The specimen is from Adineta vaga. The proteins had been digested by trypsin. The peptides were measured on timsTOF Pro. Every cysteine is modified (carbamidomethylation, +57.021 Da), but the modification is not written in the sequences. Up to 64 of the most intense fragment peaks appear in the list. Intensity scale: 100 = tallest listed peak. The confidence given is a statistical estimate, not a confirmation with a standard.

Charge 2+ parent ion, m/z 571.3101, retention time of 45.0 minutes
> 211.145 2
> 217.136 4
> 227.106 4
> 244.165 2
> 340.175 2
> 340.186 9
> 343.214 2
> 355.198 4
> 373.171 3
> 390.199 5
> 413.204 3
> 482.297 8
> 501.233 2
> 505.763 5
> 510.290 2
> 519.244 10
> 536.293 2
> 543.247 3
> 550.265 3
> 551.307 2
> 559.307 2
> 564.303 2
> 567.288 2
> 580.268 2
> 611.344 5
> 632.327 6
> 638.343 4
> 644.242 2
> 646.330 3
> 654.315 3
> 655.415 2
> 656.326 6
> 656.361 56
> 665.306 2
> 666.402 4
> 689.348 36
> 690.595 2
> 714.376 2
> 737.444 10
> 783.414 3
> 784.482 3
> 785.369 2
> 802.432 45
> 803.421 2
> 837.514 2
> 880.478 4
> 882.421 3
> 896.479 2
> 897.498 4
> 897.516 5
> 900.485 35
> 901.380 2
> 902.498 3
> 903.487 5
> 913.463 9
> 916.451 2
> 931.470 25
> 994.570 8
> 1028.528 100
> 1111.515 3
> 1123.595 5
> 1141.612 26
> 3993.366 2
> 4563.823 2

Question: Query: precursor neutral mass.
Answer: Neutral mass: 1140.606 Da; formula: (m/z − 1.00728) × 2.

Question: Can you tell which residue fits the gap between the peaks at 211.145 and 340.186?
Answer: Observed difference: 129.041. Matching residue: glutamate (E). Residue mass: 129.043.

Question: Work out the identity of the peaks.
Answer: y3 (390.20), y4 (519.24), y5 (632.33), y6 (689.35), y7 (802.43), y8 (931.47), y9 (1028.53), b2 (211.15), b3 (340.19), b5 (510.29), b8 (880.48), y3-17 (373.17), y4-18 (501.23), y8-18 (913.46), y9-18^2 (505.76), a5 (482.30), precursor (1141.61)

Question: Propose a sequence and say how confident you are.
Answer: {"LPELGLEQDK": "99%"}